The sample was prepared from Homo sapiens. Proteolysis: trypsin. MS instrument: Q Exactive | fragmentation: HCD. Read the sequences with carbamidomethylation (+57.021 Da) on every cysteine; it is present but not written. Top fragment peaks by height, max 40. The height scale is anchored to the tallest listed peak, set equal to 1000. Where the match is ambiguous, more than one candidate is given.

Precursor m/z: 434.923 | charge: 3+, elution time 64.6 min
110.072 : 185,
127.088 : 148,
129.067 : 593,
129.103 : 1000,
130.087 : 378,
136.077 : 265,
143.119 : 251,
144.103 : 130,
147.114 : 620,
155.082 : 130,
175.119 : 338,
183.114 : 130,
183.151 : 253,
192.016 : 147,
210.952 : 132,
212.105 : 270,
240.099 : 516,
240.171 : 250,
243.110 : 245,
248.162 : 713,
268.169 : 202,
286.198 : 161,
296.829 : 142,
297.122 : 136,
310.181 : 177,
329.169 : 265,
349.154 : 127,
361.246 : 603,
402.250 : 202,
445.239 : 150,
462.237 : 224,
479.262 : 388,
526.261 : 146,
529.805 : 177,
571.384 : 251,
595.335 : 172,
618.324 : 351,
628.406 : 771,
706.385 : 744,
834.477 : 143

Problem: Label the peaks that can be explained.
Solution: 129.103 [y1-H2O]; 130.087 [y1-NH3]; 136.077 [imm Y]; 147.114 [y1]; 268.169 [internal PGL]; 310.181 [y2]; 529.805 [y9-NH3²⁺]; 595.335 [y10²⁺]; 706.385 [y6]; 834.477 [y7]

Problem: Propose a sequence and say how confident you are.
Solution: LNQLKPGLQ(deam)YK
Assignment confidence: strong, 95%

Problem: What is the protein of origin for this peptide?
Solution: Interleukin enhancer-binding factor 3 (ILF3, Q12906), residues 409 to 419.